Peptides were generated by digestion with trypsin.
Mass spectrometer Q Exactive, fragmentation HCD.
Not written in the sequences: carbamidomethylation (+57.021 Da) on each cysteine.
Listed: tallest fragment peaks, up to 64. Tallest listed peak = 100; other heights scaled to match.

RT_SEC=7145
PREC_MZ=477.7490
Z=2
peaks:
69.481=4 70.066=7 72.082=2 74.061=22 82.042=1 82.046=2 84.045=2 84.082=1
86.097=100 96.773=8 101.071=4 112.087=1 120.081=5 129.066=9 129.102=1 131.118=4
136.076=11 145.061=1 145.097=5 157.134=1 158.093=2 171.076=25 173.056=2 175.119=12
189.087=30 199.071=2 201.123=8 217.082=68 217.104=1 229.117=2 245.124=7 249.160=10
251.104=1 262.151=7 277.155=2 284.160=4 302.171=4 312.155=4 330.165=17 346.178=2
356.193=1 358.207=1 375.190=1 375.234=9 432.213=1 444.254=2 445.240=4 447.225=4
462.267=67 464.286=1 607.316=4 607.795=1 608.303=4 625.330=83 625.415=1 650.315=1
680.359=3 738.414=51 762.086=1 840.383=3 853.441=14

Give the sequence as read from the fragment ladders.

The precursor m/z of 477.7490 at charge 2+ translates to a neutral mass of 953.483 Da.

y-ion series, C-terminus onward, starting at 19.018 (water plus a proton):
y1 175.119: +156.101 = R
y2 262.151: +87.032 = S
y3 375.234: +113.083 = L/I
y4 462.267: +87.033 = S
y5 625.330: +163.063 = Y
y6 738.414: +113.084 = L/I
y7 853.441: +115.027 = D
From the last y ion to the whole peptide (MH+): 101.05 = T

b series read N-terminus first; origin at a proton (1.007):
b2 217.082: +216.075 = a gap (could be D + T, or E + S, in either order)
b3 330.165: +113.083 = L/I

The peptide that matches is TDLYSLSR, with a calculated mass of 953.482 Da. Caveat: nothing in these steps tells L from I.

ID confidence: confident
Assigned peaks: y1+ (175.119) | y2+ (262.151) | y3+ (375.234) | y4+ (462.267) | y5+ (625.330) | y6+ (738.414) | y7+ (853.441) | b2+ (217.082) | b3+ (330.165) | y1-NH3+ (158.093) | y2-NH3+ (245.124) | y3-NH3+ (358.207) | y4-H2O+ (444.254) | y4-NH3+ (445.240) | y5-H2O+ (607.316) | y5-NH3+ (608.303) | b2-H2O+ (199.071) | b3-H2O+ (312.155) | a1+ (74.061) | a2+ (189.087) | a3+ (302.171) | int(SL) (201.123) | int(DL) (229.117) | int(LY-CO) (249.160) | int(YS) (251.104) | int(LY) (277.155) | imm. L/I (86.097) | imm. R-NH3 (112.087) | imm. Y (136.076)